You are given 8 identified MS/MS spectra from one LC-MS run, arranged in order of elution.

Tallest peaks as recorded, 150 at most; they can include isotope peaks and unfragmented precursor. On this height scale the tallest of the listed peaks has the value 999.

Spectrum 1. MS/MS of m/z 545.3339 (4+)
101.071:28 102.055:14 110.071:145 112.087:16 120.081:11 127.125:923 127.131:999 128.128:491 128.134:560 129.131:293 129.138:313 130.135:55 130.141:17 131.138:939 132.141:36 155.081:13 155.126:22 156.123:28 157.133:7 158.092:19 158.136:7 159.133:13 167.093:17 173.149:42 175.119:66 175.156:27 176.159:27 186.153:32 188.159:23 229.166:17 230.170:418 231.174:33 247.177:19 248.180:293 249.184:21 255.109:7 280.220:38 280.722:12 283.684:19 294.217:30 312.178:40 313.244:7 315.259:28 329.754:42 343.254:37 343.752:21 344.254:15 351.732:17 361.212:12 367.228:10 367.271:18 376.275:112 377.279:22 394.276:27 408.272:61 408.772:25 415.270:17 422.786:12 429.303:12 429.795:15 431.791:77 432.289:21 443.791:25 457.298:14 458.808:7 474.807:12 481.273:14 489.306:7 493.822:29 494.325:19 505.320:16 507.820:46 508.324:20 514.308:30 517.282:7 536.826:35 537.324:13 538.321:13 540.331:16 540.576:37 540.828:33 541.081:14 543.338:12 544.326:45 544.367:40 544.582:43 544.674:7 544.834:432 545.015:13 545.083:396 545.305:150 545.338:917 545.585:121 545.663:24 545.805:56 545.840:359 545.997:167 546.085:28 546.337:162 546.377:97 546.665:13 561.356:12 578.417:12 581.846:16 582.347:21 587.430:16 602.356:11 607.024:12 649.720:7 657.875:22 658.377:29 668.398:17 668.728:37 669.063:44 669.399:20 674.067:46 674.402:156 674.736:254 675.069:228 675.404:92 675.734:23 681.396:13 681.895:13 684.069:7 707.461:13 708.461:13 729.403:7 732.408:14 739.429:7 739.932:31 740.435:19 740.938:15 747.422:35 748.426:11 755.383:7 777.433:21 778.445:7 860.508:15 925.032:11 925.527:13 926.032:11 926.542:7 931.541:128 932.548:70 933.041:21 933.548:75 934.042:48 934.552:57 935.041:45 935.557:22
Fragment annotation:
376.275 → y1 +K(+229.16)
367.271 → y2^2 +K(+229.16)
431.791 → y3^2 +E
489.306 → y4^2 +D
581.846 → y6^2 +AN
681.396 → y8^2 +AQ
587.430 → b1 +(+229.16)-K(+229.16)
294.217 → b1^2
408.272 → b3^2 +VE
443.791 → b4^2 +A
507.820 → b5^2 +Q
543.338 → b6^2 +A
657.875 → b8^2 +ND
422.786 → y3-18^2
540.331 → prec-18^4
540.576 → prec-17^4
544.834 → prec^4
101.071 → immonium Q
102.055 → immonium E
230.170 → cleaved tag
127.125 → reporter
127.131 → reporter
128.128 → reporter
128.134 → reporter
129.131 → reporter
129.138 → reporter
130.135 → reporter
130.141 → reporter
131.138 → reporter
132.141 → reporter iso1
231.174 → cleaved tag iso1
377.279 → y1 iso1
408.772 → b3^2 iso1
432.289 → y3^2 iso1
508.324 → b5^2 iso1
540.828 → prec-17^4 iso1
541.081 → prec-17^4 iso2
545.083 → prec^4 iso1
545.338 → prec^4 iso2
545.585 → prec^4 iso3
582.347 → y6^2 iso1
658.377 → b8^2 iso1
681.895 → y8^2 iso1
Shortlist:
  (+229.16)-K(+229.16)VEAQANDEK(+229.16)K(+229.16) picked at isotope +2 99%
Bonds covered: 9 of 10
Observed mass: 2177.306 Da (M+2 peak)

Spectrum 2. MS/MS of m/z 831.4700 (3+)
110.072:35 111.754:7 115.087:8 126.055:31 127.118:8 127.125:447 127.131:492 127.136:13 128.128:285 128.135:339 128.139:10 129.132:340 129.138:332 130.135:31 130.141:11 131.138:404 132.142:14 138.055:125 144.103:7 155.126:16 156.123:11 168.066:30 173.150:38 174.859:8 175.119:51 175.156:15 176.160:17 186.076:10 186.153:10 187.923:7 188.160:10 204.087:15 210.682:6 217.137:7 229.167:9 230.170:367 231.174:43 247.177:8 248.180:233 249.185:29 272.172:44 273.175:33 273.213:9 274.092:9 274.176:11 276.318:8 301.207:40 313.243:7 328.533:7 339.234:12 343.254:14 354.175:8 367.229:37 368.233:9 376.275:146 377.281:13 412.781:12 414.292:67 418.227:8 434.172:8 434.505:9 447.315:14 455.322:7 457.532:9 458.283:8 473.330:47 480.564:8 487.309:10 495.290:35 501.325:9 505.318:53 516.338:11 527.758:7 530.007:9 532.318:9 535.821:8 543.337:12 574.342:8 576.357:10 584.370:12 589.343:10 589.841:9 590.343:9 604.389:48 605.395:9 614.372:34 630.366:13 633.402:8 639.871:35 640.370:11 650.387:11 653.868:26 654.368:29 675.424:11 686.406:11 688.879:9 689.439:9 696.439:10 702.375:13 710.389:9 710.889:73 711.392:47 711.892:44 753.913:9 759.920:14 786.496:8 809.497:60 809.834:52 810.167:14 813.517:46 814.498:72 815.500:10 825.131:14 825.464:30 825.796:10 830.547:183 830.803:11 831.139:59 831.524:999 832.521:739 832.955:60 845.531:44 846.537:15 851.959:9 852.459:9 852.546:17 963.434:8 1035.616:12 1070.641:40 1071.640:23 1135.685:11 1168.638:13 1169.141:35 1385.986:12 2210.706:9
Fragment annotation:
376.275 → y1 +K(+229.16)
505.318 → y2 +E
604.389 → y3 +V
845.531 → y6 +GAI
1070.641 → y8 +PQ
535.821 → y8^2
367.229 → b1 +(+229.16)-H
495.290 → b2 +Q
852.546 → b3 +K(+229.16)
532.318 → b5^2 +PN
589.343 → b6^2 +N
653.868 → b7^2 +E
710.889 → b8^2 +N
851.959 → b11^2 +PQG
487.309 → y2-18
702.375 → b8-17^2
339.234 → a1
825.131 → prec-17^3
830.803 → prec^3
354.175 → int(PQGA)
110.072 → immonium H
230.170 → cleaved tag
127.125 → reporter
127.131 → reporter
127.136 → reporter
128.128 → reporter
128.135 → reporter
128.139 → reporter
129.132 → reporter
129.138 → reporter
130.135 → reporter
130.141 → reporter
131.138 → reporter
132.142 → reporter iso1
231.174 → cleaved tag iso1
368.233 → b1 iso1
377.281 → y1 iso1
589.841 → b6^2 iso1
590.343 → b6^2 iso2
605.395 → y3 iso1
654.368 → b7^2 iso1
711.392 → b8^2 iso1
711.892 → b8^2 iso2
825.464 → prec-17^3 iso1
825.796 → prec-17^3 iso2
831.139 → prec^3 iso1
846.537 → y6 iso1
852.459 → b11^2 iso1
1071.640 → y8 iso1
Shortlist:
  (+229.16)-HQK(+229.16)PNNENPQGAIVEK(+229.16) picked at isotope +2 98%
Bonds covered: 12 of 15
Observed mass: 2491.388 Da (M+2 peak)

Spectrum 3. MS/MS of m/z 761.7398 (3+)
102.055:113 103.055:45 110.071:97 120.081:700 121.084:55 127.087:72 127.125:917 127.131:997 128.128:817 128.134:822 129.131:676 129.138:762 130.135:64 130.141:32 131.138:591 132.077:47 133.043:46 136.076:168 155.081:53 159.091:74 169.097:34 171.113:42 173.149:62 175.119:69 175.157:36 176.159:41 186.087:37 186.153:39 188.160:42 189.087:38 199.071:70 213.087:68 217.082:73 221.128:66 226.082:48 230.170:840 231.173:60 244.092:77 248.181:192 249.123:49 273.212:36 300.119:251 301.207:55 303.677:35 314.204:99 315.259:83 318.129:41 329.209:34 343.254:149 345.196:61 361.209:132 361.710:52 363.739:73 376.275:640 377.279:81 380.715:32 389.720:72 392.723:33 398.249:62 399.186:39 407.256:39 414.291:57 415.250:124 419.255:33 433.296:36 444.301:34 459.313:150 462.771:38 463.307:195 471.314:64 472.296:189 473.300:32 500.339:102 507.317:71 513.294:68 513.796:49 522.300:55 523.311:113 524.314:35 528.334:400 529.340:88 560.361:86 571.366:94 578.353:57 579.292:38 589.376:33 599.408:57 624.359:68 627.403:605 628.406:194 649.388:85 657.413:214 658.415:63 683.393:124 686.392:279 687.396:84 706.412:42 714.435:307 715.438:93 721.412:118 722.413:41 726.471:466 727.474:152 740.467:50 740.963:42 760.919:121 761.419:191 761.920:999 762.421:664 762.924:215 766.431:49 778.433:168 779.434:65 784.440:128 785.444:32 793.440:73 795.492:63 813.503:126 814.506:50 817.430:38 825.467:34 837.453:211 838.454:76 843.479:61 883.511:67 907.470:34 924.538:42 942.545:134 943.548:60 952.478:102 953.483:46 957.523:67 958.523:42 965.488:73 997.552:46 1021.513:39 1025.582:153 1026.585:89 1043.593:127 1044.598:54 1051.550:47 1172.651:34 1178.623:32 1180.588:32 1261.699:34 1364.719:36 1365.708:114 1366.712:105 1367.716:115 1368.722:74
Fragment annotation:
376.275 → y1 +K(+229.16)
523.311 → y2 +M(+15.99)
624.359 → y3 +T
721.412 → y4 +P
361.209 → y4^2
778.433 → y5 +G
389.720 → y5^2
907.470 → y6 +E
1021.513 → y7 +N
301.207 → b1 +(+229.16)-A
415.250 → b2 +N
528.334 → b3 +L
627.403 → b4 +V
726.471 → b5 +V
813.503 → b6 +S
942.545 → b7 +E
1043.593 → b8 +T
1261.699 → b10 +FA
459.313 → y2-64
560.361 → y3-64
303.677 → y3-18^2
657.413 → y4-64
329.209 → y4-64^2
714.435 → y5-64
380.715 → y5-18^2
843.479 → y6-64
957.523 → y7-64
795.492 → b6-18
924.538 → b7-18
1025.582 → b8-18
1172.651 → b9-18
273.212 → a1
500.339 → a3
599.408 → a4
300.119 → int(SET-18)
318.129 → int(SET)
102.055 → immonium E
120.081 → immonium F
230.170 → cleaved tag
127.125 → reporter
127.131 → reporter
128.128 → reporter
128.134 → reporter
129.131 → reporter
129.138 → reporter
130.135 → reporter
130.141 → reporter
131.138 → reporter
121.084 → immonium F iso1
231.173 → cleaved tag iso1
361.710 → y4^2 iso1
377.279 → y1 iso1
524.314 → y2 iso1
529.340 → b3 iso1
628.406 → b4 iso1
658.415 → y4-64 iso1
715.438 → y5-64 iso1
722.413 → y4 iso1
727.474 → b5 iso1
779.434 → y5 iso1
814.506 → b6 iso1
943.548 → b7 iso1
958.523 → y7-64 iso1
1026.585 → b8-18 iso1
1044.598 → b8 iso1
Shortlist:
  (+229.16)-ANLVVSETFANEGPTM(+15.99)K(+229.16) picked at isotope +1 95%
Bonds covered: 15 of 16
Observed mass: 2282.198 Da (M+1 peak)

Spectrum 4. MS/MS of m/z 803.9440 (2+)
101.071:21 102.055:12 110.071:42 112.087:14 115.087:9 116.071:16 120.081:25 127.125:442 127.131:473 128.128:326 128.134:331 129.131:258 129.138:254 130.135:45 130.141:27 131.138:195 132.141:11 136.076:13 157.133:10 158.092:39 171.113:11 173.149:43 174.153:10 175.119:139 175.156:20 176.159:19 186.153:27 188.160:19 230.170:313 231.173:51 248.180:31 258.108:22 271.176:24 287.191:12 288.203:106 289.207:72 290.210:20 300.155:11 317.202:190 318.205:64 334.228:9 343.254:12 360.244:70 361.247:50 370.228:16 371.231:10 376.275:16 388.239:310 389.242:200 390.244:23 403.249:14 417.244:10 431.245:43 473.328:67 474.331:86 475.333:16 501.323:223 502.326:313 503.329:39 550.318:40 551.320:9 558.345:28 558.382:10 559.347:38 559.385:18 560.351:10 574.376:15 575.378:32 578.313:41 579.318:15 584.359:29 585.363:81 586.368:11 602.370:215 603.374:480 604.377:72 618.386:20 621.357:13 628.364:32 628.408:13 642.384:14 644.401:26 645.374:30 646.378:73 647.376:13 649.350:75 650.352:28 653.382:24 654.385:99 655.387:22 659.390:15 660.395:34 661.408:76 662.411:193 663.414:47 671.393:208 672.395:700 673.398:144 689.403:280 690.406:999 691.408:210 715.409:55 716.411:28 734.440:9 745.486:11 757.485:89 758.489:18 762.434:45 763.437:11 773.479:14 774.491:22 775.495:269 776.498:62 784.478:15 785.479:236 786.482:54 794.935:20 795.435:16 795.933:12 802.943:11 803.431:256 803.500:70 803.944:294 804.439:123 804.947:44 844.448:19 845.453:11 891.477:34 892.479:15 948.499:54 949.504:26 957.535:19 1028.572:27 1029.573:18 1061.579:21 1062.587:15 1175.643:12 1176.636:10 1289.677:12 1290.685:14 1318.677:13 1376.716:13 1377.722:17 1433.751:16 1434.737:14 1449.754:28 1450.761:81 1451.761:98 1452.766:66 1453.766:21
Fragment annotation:
175.119 → y1 +R
288.203 → y2 +L
417.244 → y3 +E
715.409 → y6 +GIQ
844.448 → y7 +E
957.535 → y8 +I
1028.572 → y9 +A
1175.643 → y10 +F
1289.677 → y11 +N
317.202 → b1 +(+229.16)-S
431.245 → b2 +N
578.313 → b3 +F
649.350 → b4 +A
762.434 → b5 +I
891.477 → b6 +E
948.499 → b7 +G
1061.579 → b8 +I
1318.677 → b10 +QE
158.092 → y1-17
271.176 → y2-17
403.249 → a2
550.318 → a3
621.357 → a4
734.440 → a5
1290.685 → a10
794.935 → prec-17^2
101.071 → immonium Q
102.055 → immonium E
112.087 → immonium R-17
120.081 → immonium F
230.170 → cleaved tag
127.125 → reporter
127.131 → reporter
128.128 → reporter
128.134 → reporter
129.131 → reporter
129.138 → reporter
130.135 → reporter
130.141 → reporter
131.138 → reporter
132.141 → reporter iso1
231.173 → cleaved tag iso1
318.205 → b1 iso1
551.320 → a3 iso1
579.318 → b3 iso1
650.352 → b4 iso1
716.411 → y6 iso1
763.437 → b5 iso1
795.435 → prec-17^2 iso1
795.933 → prec-17^2 iso2
845.453 → y7 iso1
892.479 → b6 iso1
949.504 → b7 iso1
1029.573 → y9 iso1
1062.587 → b8 iso1
1176.636 → y10 iso1
Shortlist:
  (+229.16)-SNFAIEGIQELR picked at isotope +1 90%
Bonds covered: 11 of 11
Observed mass: 1605.873 Da (M+1 peak)

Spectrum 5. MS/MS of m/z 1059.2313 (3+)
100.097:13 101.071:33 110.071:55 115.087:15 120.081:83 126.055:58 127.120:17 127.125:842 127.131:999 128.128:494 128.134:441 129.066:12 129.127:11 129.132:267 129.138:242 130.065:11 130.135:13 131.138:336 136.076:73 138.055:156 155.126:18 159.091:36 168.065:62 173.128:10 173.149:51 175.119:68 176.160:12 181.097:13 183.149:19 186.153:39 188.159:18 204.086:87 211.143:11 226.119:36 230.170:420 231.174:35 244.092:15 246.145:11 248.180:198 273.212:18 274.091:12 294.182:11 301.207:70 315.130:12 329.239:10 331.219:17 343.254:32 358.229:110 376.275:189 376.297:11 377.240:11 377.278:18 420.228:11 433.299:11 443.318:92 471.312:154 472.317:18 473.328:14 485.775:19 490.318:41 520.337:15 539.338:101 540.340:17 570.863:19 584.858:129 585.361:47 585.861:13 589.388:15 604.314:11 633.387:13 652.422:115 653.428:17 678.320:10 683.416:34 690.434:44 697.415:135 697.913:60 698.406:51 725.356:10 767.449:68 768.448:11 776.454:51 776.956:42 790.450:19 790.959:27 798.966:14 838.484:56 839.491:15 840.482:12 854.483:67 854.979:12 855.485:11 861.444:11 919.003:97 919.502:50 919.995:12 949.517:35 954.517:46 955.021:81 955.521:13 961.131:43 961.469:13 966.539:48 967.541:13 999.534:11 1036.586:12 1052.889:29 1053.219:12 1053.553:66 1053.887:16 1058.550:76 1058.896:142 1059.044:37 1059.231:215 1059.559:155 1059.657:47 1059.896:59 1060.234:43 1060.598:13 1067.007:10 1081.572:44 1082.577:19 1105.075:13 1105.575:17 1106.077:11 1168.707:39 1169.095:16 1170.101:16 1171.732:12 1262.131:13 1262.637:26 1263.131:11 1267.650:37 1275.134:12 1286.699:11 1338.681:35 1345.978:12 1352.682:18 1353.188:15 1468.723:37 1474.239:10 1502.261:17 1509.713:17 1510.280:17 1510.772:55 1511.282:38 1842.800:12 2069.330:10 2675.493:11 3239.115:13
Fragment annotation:
376.275 → y1 +K(+229.16)
539.338 → y2 +Y
652.422 → y3 +I
767.449 → y4 +D
838.484 → y5 +A
966.539 → y6 +Q
1081.572 → y7 +D
1267.650 → y8 +W
1338.681 → y9 +A
1352.682 → y18^2
301.207 → b1 +(+229.16)-A
358.229 → b2 +G
471.312 → b3 +L
520.337 → b6^2 +PNK(+229.16)
1168.707 → b7 +E
584.858 → b7^2
633.387 → b8^2 +P
697.415 → b9^2 +Q
790.450 → b10^2 +W
854.483 → b11^2 +Q
919.003 → b12^2 +E
954.517 → b13^2 +A
1105.075 → b15^2 +WD
1169.095 → b16^2 +Q
1262.131 → b18^2 +AD
949.517 → y6-17
725.356 → y10-18^2
273.212 → a1
443.318 → a3
1052.889 → prec-18^3
1058.896 → prec^3
183.149 → int(LP-28)
211.143 → int(LP)
226.119 → int(PQ)
244.092 → int(DQ)
315.130 → int(DQA)
698.406 → int(PNK(+229.16)E)
101.071 → immonium Q
136.076 → immonium Y
159.091 → immonium W
230.170 → cleaved tag
127.120 → reporter
127.125 → reporter
127.131 → reporter
128.128 → reporter
128.134 → reporter
129.127 → reporter
129.132 → reporter
129.138 → reporter
130.135 → reporter
131.138 → reporter
231.174 → cleaved tag iso1
377.278 → y1 iso1
472.317 → b3 iso1
540.340 → y2 iso1
585.361 → b7^2 iso1
585.861 → b7^2 iso2
653.428 → y3 iso1
697.913 → b9^2 iso1
768.448 → y4 iso1
790.959 → b10^2 iso1
839.491 → y5 iso1
854.979 → b11^2 iso1
855.485 → b11^2 iso2
919.502 → b12^2 iso1
955.021 → b13^2 iso1
955.521 → b13^2 iso2
967.541 → y6 iso1
1053.219 → prec-18^3 iso1
1059.231 → prec^3 iso1
1059.559 → prec^3 iso2
1059.896 → prec^3 iso3
1082.577 → y7 iso1
1105.575 → b15^2 iso1
1106.077 → b15^2 iso2
1262.637 → b18^2 iso1
1263.131 → b18^2 iso2
1353.188 → y18^2 iso1
Shortlist:
  (+229.16)-AGLPNK(+229.16)EPQWQEAWDQADIYK(+229.16) picked at isotope +1 99%
Bonds covered: 18 of 20
Observed mass: 3174.672 Da (M+1 peak)

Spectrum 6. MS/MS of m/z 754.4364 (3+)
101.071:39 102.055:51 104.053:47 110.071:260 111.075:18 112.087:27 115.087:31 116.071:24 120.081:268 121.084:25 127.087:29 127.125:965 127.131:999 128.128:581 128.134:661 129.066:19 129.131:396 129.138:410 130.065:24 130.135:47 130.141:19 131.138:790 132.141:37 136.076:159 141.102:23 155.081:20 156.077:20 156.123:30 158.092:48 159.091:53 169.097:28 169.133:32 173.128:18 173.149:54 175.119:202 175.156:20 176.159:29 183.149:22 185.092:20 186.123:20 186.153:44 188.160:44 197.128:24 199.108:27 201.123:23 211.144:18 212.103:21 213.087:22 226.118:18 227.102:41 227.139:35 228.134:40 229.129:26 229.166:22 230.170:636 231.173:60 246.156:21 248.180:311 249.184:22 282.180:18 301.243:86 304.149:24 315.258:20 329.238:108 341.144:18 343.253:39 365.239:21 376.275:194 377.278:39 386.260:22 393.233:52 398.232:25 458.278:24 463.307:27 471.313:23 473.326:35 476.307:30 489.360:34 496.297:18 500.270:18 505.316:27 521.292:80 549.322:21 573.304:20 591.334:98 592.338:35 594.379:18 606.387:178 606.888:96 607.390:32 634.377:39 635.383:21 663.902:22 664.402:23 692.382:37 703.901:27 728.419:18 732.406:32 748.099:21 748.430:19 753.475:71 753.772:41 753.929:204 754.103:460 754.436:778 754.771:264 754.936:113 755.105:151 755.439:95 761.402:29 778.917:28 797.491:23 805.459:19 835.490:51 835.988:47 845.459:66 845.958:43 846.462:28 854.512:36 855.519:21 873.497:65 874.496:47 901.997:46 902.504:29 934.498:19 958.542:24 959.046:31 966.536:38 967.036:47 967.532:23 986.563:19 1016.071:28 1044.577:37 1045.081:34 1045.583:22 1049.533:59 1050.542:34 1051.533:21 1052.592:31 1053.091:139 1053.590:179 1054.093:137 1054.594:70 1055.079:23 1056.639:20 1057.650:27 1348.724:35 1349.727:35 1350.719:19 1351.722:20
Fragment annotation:
175.119 → y1 +R
246.156 → y2 +A
797.491 → y7
854.512 → y8 +G
606.387 → y9^2 +K(+229.16)
663.902 → y10^2 +D
728.419 → y11^2 +E
835.490 → y13^2 +TL
966.536 → y15^2 +FD
329.238 → b1 +(+229.16)-V
476.307 → b2 +F
591.334 → b3 +D
692.382 → b4 +T
805.459 → b5 +L
1049.533 → b7 +ED
703.901 → b8^2 +K(+229.16)
732.406 → b9^2 +G
845.459 → b11^2 +PE
901.997 → b12^2 +L
958.542 → b13^2 +I
158.092 → y1-17
229.129 → y2-17
301.243 → a1
748.099 → prec-18^3
754.103 → prec^3
102.055 → immonium E
112.087 → immonium R-17
120.081 → immonium F
230.170 → cleaved tag
127.125 → reporter
127.131 → reporter
128.128 → reporter
128.134 → reporter
129.131 → reporter
129.138 → reporter
130.135 → reporter
130.141 → reporter
131.138 → reporter
121.084 → immonium F iso1
132.141 → reporter iso1
231.173 → cleaved tag iso1
592.338 → b3 iso1
606.888 → y9^2 iso1
607.390 → y9^2 iso2
664.402 → y10^2 iso1
748.430 → prec-18^3 iso1
754.436 → prec^3 iso1
754.771 → prec^3 iso2
755.105 → prec^3 iso3
835.988 → y13^2 iso1
845.958 → b11^2 iso1
846.462 → b11^2 iso2
855.519 → y8 iso1
902.504 → b12^2 iso1
959.046 → b13^2 iso1
967.036 → y15^2 iso1
967.532 → y15^2 iso2
1050.542 → b7 iso1
Shortlist:
  (+229.16)-VFDTLEDK(+229.16)GPELIVAR picked at isotope +1 99%
Bonds covered: 14 of 15
Observed mass: 2260.287 Da (M+1 peak)

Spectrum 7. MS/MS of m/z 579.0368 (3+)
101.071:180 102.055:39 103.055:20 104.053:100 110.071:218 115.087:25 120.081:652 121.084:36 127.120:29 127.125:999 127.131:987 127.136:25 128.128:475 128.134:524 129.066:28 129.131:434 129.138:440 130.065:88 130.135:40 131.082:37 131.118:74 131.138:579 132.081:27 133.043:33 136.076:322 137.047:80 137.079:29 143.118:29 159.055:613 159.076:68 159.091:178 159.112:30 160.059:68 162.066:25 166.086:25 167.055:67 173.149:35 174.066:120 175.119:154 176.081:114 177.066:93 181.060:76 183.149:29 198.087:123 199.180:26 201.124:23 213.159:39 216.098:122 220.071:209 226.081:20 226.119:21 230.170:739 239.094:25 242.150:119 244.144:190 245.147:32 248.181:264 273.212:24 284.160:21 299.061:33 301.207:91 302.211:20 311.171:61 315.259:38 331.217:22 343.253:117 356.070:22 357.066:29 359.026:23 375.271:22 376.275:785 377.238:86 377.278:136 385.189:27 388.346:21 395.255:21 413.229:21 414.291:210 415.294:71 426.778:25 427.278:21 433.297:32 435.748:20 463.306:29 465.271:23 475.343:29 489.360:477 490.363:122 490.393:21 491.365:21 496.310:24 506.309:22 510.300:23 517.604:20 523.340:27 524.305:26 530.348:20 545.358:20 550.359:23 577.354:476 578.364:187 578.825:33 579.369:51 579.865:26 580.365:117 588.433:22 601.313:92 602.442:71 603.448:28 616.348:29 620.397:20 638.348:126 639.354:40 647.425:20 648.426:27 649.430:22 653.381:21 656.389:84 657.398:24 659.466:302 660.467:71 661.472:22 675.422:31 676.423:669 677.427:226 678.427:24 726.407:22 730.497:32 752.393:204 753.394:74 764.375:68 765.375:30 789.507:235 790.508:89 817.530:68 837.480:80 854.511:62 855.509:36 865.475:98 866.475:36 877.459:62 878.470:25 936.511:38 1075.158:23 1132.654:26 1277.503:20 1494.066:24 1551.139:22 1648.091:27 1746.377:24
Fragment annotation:
376.275 → y1 +K(+229.16)
489.360 → y2 +I
602.442 → y3 +L
659.466 → y4 +G
730.497 → y5 +A
817.530 → y6 +S
301.207 → b1 +(+229.16)-A
414.291 → b2 +L
577.354 → b3 +Y
676.423 → b4 +V
789.507 → b5 +L
1132.654 → b9
273.212 → a1
648.426 → a4
198.087 → int(SAG-18)
216.098 → int(SAG)
242.150 → int(AGL)
101.071 → immonium Q
136.076 → immonium Y
230.170 → cleaved tag
127.120 → reporter
127.125 → reporter
127.131 → reporter
127.136 → reporter
128.128 → reporter
128.134 → reporter
129.131 → reporter
129.138 → reporter
130.135 → reporter
131.138 → reporter
137.079 → immonium Y iso1
302.211 → b1 iso1
377.278 → y1 iso1
415.294 → b2 iso1
490.363 → y2 iso1
491.365 → y2 iso2
603.448 → y3 iso1
649.430 → a4 iso1
660.467 → y4 iso1
661.472 → y4 iso2
677.427 → b4 iso1
678.427 → b4 iso2
790.508 → b5 iso1
Shortlist:
  (+229.16)-ALYVLQSAGLIK(+229.16) picked at isotope +1 99%
Bonds covered: 11 of 11
Observed mass: 1734.089 Da (M+1 peak)

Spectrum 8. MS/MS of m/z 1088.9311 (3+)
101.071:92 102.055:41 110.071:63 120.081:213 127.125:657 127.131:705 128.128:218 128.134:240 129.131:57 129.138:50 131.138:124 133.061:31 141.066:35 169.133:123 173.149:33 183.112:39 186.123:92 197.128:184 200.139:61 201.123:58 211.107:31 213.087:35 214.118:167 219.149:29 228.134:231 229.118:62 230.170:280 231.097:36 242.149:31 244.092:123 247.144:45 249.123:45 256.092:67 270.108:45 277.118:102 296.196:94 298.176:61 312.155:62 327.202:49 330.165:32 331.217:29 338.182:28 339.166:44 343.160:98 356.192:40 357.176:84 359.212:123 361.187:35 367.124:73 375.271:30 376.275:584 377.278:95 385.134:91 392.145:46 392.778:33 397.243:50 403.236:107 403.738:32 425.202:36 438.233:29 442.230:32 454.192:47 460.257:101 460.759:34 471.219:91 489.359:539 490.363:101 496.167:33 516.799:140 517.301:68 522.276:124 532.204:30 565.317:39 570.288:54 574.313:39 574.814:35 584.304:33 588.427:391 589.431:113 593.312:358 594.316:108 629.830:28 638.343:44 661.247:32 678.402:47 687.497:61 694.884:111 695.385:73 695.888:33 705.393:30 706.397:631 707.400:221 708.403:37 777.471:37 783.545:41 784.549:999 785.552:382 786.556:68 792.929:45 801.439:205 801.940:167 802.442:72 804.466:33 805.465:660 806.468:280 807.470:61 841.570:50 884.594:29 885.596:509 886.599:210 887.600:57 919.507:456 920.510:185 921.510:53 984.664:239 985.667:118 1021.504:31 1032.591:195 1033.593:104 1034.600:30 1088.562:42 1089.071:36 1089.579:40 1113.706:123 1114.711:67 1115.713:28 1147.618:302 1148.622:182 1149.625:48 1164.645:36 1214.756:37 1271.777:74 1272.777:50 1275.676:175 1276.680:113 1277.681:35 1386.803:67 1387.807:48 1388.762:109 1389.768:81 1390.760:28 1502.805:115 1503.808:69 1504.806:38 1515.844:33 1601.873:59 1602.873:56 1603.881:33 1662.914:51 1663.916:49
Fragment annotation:
376.275 → y1 +K(+229.16)
489.359 → y2 +L
588.427 → y3 +V
687.497 → y4 +V
784.549 → y5 +P
392.778 → y5^2
885.596 → y6 +T
984.664 → y7 +V
1113.706 → y8 +E
1214.756 → y9 +T
1271.777 → y10 +G
1386.803 → y11 +D
1515.844 → y12 +E
1662.914 → y13 +F
359.212 → b1 +(+229.16)-E
522.276 → b2 +Y
593.312 → b3 +A
706.397 → b4 +L
805.465 → b5 +V
919.507 → b6 +N
1032.591 → b7 +L
1147.618 → b8 +D
1275.676 → b9 +Q
1388.762 → b10 +L
1502.805 → b11 +N
1601.873 → b12 +V
331.217 → a1
565.317 → a3
678.402 → a4
777.471 → a5
169.133 → int(PV-28)
183.112 → int(VT-18)
186.123 → int(VN-28)
197.128 → int(PV)
200.139 → int(NL-28)
201.123 → int(VT)
213.087 → int(TE-18)
214.118 → int(VN)
219.149 → int(VF-28)
228.134 → int(NL)
229.118 → int(LD)
231.097 → int(TE)
242.149 → int(QL)
244.092 → int(DQ)
247.144 → int(VF)
249.123 → int(FE-28)
277.118 → int(FE)
296.196 → int(PVV)
298.176 → int(VTP)
312.155 → int(TEV-18)
327.202 → int(LVN)
330.165 → int(TEV)
343.160 → int(NLD)
356.192 → int(QLN)
357.176 → int(LDQ)
361.187 → int(NVF)
392.145 → int(FED)
397.243 → int(VTPV)
442.230 → int(VNLD)
471.219 → int(NLDQ)
101.071 → immonium Q
102.055 → immonium E
120.081 → immonium F
230.170 → cleaved tag
127.125 → reporter
127.131 → reporter
128.128 → reporter
128.134 → reporter
129.131 → reporter
129.138 → reporter
131.138 → reporter
377.278 → y1 iso1
490.363 → y2 iso1
589.431 → y3 iso1
594.316 → b3 iso1
707.400 → b4 iso1
708.403 → b4 iso2
785.552 → y5 iso1
786.556 → y5 iso2
806.468 → b5 iso1
807.470 → b5 iso2
886.599 → y6 iso1
887.600 → y6 iso2
920.510 → b6 iso1
921.510 → b6 iso2
985.667 → y7 iso1
1033.593 → b7 iso1
1034.600 → b7 iso2
1114.711 → y8 iso1
1115.713 → y8 iso2
1148.622 → b8 iso1
1149.625 → b8 iso2
1272.777 → y10 iso1
1276.680 → b9 iso1
1277.681 → b9 iso2
1387.807 → y11 iso1
1389.768 → b10 iso1
1390.760 → b10 iso2
1503.808 → b11 iso1
1504.806 → b11 iso2
1602.873 → b12 iso1
1603.881 → b12 iso2
1663.916 → y13 iso1
Shortlist:
  (+229.16)-EYALVNLDQLNVFEDGTEVTPVVLK(+229.16) picked at isotope +1 99%
Bonds covered: 24 of 24
Observed mass: 3263.771 Da (M+1 peak)

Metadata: Proteins were cut into peptides with trypsin. Mass spectrometer Q Exactive, fragmentation HCD.